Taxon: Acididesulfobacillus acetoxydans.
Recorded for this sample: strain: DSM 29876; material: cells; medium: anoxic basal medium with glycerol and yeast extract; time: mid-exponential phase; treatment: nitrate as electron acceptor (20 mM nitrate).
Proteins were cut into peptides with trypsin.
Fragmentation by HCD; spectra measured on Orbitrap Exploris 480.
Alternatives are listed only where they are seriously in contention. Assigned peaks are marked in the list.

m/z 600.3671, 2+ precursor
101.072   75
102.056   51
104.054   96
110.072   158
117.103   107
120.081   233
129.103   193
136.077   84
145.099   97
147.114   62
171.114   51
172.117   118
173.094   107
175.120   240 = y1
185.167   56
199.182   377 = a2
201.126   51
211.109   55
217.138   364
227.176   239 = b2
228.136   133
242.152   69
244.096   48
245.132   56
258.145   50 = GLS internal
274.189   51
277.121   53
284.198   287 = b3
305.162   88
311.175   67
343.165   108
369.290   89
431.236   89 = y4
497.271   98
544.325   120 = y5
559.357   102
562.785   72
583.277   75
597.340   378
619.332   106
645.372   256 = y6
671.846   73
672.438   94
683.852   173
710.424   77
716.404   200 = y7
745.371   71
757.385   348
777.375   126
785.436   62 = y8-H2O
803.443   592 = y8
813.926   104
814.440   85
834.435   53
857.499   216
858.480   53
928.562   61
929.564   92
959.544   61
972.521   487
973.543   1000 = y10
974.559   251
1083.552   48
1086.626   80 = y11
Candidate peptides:
- ILGLSATIANAR	probable, 90%
PTMs: none
Molecular formula: C52H94N16O16
Theoretical neutral mass: 1198.7034 Da
Error: +13.6 ppm
Bonds covered: 9 of 11
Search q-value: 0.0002
Observed mass: 1198.720 Da